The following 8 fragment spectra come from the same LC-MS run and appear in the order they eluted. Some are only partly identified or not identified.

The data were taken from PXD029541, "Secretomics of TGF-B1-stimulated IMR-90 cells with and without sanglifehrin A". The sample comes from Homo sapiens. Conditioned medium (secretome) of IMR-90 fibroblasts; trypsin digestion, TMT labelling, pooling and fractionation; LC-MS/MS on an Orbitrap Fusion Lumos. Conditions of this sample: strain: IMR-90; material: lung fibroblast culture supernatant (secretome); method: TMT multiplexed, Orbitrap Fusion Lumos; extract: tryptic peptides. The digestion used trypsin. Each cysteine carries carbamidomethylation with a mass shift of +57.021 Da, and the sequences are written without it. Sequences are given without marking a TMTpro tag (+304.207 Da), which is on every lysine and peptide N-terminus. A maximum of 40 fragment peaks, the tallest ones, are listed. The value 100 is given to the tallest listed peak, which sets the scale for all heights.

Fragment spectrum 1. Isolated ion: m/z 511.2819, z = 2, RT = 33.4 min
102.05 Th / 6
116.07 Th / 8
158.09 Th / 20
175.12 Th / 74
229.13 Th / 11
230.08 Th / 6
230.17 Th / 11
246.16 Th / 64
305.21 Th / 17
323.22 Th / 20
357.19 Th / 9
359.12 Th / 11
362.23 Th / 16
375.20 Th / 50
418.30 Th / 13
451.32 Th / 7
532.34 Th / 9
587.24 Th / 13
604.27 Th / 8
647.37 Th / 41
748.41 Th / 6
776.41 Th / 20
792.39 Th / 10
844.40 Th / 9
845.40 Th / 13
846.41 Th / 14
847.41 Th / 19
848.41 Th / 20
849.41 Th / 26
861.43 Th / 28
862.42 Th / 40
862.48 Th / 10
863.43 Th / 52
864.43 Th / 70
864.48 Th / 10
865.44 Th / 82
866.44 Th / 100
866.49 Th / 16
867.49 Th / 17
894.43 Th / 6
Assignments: -
Best hit: no reliable match

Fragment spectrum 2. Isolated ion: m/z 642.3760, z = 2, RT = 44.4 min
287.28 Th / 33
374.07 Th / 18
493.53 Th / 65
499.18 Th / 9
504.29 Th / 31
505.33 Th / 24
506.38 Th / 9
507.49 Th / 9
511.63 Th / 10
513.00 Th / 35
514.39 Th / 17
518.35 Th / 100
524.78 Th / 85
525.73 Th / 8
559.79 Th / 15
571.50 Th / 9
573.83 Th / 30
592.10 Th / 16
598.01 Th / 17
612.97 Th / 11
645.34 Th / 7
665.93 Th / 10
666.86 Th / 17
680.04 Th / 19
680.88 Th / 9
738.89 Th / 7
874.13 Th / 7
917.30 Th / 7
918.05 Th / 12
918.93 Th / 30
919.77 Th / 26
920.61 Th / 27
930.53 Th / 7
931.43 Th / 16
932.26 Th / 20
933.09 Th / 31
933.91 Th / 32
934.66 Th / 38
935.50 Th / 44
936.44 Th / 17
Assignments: -
Best hit: unidentified

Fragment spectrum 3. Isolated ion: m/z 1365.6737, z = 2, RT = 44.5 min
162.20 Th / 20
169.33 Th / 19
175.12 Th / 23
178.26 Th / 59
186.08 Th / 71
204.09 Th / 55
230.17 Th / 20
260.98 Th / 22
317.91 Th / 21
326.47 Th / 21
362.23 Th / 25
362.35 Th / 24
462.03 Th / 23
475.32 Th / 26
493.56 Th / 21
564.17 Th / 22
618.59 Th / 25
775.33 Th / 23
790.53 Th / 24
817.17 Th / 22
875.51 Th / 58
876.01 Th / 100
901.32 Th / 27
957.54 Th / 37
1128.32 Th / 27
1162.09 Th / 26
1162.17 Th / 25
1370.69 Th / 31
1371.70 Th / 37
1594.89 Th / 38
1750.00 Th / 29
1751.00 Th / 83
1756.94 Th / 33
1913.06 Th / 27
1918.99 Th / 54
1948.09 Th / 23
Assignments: -
Best hit: no confident match

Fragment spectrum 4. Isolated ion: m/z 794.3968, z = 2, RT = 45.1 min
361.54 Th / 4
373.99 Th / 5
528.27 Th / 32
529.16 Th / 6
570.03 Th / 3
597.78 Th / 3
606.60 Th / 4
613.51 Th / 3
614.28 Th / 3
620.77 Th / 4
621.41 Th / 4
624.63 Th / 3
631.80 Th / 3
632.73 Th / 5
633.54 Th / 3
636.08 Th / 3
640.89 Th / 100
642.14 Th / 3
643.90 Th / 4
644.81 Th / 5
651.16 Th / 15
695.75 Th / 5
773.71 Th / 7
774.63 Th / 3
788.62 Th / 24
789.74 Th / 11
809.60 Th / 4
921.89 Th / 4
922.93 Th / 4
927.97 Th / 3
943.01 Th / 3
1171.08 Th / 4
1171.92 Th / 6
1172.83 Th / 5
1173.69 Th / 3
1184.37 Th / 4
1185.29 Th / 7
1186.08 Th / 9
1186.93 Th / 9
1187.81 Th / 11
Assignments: -
Best hit: none found

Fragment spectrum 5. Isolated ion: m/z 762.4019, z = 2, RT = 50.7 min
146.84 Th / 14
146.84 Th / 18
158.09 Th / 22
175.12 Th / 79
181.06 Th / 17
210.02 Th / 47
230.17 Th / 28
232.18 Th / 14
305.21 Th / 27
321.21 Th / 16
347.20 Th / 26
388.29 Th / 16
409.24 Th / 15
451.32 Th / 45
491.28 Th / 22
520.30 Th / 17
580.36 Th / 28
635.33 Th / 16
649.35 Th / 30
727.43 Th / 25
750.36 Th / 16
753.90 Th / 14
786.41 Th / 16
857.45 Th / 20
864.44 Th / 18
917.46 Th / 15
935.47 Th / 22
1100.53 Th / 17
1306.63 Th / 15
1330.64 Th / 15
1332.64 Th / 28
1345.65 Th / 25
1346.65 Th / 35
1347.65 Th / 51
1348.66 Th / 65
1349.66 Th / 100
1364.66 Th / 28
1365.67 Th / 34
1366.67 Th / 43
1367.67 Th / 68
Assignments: -
Best hit: unassigned

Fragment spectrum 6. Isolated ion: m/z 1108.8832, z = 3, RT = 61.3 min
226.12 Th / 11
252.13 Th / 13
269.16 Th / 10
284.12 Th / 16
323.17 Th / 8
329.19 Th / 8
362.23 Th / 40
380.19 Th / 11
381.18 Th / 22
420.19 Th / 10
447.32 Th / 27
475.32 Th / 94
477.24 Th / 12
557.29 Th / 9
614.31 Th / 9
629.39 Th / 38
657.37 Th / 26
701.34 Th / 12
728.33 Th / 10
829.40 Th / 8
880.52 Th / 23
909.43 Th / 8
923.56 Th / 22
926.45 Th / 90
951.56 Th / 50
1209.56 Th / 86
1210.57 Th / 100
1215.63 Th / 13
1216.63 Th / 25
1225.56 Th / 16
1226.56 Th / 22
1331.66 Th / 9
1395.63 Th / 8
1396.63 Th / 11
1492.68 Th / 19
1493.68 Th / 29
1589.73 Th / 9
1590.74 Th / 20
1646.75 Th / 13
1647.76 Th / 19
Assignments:
226.12  PQ internal
252.13  PGP internal
284.12  PGE internal
323.17  PPGA internal
329.19  y_3
362.23  b_1
380.19  QGPP internal
381.18  PPGE internal
447.32  a_2
475.32  b_2
477.24  PGPPGA internal
557.29  y_5
614.31  y_6
629.39  b_4
701.34  y_7
829.40  y_9
880.52  b_7
909.43  y_10-NH3
923.56  a_8
926.45  y_10
951.56  b_8
1209.56  y_13
1210.57  y_13+i
1395.63  y_15
1396.63  y_15+i
1492.68  y_16
1493.68  y_16+i
1589.73  y_17
1646.75  y_18
1647.76  y_18+i
Best hit: GLPGPPGAP(ox)GPQGFQGPPGEPGEPGASGPMGPR, 0.90 or GLPGPPGAPGP(ox)QGFQGPPGEPGEPGASGPMGPR, 0.05
Localization is not certain.
Modifications: oxidation on P9

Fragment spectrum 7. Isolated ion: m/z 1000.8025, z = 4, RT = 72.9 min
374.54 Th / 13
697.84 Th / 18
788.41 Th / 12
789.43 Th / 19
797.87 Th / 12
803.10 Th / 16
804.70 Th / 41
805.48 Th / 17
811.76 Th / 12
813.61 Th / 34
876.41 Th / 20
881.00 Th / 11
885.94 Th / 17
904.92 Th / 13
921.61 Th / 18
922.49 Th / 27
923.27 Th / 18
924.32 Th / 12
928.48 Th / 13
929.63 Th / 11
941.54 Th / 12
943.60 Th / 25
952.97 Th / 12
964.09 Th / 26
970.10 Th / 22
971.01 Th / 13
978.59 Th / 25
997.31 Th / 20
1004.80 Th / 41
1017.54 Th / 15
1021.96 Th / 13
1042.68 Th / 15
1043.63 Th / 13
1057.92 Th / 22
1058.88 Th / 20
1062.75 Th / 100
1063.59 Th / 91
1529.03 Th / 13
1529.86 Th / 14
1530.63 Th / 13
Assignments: -
Best hit: no reliable match

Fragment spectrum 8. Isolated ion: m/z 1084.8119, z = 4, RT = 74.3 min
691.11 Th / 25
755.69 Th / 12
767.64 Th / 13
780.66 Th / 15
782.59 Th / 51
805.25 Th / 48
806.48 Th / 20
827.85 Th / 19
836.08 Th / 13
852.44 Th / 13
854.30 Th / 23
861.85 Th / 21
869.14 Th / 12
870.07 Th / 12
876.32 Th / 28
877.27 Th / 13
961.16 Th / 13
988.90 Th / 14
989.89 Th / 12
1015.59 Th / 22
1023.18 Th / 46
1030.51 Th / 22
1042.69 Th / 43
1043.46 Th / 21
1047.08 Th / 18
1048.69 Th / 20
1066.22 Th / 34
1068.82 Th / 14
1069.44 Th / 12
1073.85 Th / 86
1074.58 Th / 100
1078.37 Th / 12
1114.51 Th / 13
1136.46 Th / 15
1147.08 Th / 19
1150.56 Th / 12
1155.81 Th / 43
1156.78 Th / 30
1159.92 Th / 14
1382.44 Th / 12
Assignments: -
Best hit: unknown